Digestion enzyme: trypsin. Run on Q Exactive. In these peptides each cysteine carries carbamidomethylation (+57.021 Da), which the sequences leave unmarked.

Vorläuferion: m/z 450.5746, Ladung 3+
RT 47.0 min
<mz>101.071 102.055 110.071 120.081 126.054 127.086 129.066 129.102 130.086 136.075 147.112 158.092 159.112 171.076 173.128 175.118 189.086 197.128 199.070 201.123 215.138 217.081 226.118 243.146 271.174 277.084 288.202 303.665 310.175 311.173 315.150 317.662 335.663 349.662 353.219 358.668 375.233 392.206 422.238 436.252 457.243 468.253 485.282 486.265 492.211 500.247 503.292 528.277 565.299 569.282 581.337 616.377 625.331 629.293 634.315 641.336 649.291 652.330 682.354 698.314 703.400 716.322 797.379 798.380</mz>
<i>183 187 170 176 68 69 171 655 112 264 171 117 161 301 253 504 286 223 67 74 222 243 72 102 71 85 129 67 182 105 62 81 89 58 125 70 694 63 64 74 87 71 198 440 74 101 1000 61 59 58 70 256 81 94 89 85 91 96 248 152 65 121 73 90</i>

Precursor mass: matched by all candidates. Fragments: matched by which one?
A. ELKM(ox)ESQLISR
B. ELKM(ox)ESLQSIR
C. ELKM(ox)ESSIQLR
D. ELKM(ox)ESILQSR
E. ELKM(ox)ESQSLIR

It's B: ELKM(ox)ESLQSIR.

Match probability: 99%
Ions assigned: 175.118 (y1 +R), 288.202 (y2 +I), 375.233 (y3 +S), 503.292 (y4 +Q), 616.377 (y5 +L), 703.400 (y6 +S), 158.092 (y1-17), 271.174 (y2-17), 485.282 (y4-18), 486.265 (y4-17), 243.146 (y4-18^2), 353.219 (b3-18), 500.247 (b4-18), 629.293 (b5-18), 315.150 (b5-18^2), 716.322 (b6-18), 358.668 (b6-18^2), 102.055 (a1), 215.138 (a2), 173.128 (internal-SL-28), 189.086 (internal-ES-28), 199.070 (internal-ES-18), 201.123 (internal-SL), 217.081 (internal-ES), 277.084 (internal-M(ox)E), 492.211 (internal-KM(ox)ES), 101.071 (imm(Q))